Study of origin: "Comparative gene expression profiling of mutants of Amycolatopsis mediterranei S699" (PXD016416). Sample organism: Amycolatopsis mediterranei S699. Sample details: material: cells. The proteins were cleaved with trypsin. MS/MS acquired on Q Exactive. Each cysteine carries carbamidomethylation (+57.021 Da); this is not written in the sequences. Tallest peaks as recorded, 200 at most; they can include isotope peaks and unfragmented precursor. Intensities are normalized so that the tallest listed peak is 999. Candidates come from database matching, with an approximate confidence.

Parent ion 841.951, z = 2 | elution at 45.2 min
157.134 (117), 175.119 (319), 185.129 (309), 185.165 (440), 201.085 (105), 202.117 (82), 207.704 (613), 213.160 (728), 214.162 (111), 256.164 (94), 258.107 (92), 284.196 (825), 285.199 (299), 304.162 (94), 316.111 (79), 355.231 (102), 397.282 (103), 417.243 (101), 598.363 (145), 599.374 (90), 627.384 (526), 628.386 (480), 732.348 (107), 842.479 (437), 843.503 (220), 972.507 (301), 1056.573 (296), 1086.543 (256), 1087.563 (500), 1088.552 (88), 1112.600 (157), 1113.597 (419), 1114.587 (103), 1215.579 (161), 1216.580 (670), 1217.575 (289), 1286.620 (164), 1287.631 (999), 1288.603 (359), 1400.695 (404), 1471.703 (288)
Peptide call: VLALAEDESQPLLER
Assignment confidence: 0.99
Lower-ranked matches: n/a
Modifications: none
Formula: C73H123N19O26
Theoretical neutral mass: 1681.8887 Da
Cleavages seen: 9 of 14
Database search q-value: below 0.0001
From protein: Polyphosphate kinase (ppk, A0A9R0U781)
Residues: 130-144
Residues whose order the peaks leave open: V1-L2, D7-Q10, P11-L12
Fragment ions:
  175.119 y1
  185.165 a2
  213.160 b2
  214.162 b2 M+1
  256.164 int(ALA)
  284.196 b3
  285.199 b3 M+1
  304.162 y2
  397.282 b4
  417.243 y3
  627.384 y5
  1086.543 y9
  1215.579 y10
  1286.620 y11